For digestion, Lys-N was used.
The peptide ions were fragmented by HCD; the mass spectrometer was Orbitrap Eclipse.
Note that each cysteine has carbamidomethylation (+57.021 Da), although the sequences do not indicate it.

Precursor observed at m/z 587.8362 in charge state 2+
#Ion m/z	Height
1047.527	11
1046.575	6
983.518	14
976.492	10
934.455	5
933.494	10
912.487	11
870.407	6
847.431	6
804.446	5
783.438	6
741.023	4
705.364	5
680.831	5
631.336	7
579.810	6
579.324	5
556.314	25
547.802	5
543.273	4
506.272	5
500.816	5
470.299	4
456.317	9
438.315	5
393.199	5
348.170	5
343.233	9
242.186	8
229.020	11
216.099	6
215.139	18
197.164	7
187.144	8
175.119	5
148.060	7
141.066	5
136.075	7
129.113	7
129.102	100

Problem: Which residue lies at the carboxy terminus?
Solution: The residue is glutamate (E).

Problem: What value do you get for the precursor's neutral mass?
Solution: First m/z − 1.00728, then × 2: 1173.658 Da.

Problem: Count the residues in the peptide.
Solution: Number of residues: 10.

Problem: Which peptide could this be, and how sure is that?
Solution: KLEVKSQTLE 0.99

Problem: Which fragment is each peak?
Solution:
* 148.060 = y1
* 242.186 = b2
* 343.233 = a3
* 470.299 = b4
* 579.324 = precursor-NH3²⁺
* 705.364 = y6
* 804.446 = y7
* 933.494 = y8
* 1046.575 = y9

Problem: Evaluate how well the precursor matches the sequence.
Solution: Expected m/z 587.8375; deviation -2.3 ppm.

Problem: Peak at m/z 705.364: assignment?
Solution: The ion y6 gives the peak at m/z 705.364; it corresponds to the last 6 residues (KSQTLE), charge 1+.

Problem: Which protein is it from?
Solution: Protein phosphatase 1 regulatory subunit 21 (PPP1R21, Q6ZMI0), residues 178 to 187.